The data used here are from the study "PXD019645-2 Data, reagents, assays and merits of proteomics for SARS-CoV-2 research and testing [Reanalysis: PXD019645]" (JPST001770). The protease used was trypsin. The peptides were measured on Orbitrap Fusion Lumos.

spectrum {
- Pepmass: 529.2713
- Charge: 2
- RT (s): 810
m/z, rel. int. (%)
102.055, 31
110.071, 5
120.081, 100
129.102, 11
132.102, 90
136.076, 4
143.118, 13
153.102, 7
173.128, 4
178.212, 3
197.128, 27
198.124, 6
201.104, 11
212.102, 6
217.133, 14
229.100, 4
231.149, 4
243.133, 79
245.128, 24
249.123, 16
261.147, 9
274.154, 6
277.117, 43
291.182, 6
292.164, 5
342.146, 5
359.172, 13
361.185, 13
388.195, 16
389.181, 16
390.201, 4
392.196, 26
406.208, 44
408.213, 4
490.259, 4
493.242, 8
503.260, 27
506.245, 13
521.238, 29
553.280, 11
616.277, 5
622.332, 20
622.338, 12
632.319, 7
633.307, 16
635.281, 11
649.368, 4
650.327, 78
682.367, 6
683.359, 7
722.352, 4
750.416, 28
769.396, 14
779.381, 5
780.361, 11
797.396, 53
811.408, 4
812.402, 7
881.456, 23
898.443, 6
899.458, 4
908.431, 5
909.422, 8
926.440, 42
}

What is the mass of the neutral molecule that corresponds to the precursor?
Subtract 1.00728 from the m/z and multiply the result by 2: 1056.528 Da.

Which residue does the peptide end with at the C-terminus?
L/I = leucine or isoleucine.

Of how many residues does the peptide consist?
8 amino acid residues.

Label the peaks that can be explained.
132.102,y1
261.147,y2
408.213,y3
292.164,b2
406.208,b3
503.260,b4
650.327,b5
797.396,b6
926.440,b7
243.133,y2-H2O
390.201,y3-H2O
274.154,b2-H2O
388.195,b3-H2O
389.181,b3-NH3
632.319,b5-H2O
633.307,b5-NH3
779.381,b6-H2O
908.431,b7-H2O
622.332,a5
898.443,a7
212.102,internal NP
217.133,internal PF-CO
245.128,internal PF
249.123,internal FE-CO
277.117,internal FE
359.172,internal NPF
392.196,internal PFF
521.238,internal PFFE
102.055,Imm-E
120.081,Imm-F
136.076,Imm-Y

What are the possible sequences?
* KYNPFFEL: very high, 99%

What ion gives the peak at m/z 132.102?
The signal at m/z 132.102 corresponds to y1, namely the last residue (L), charge 1+.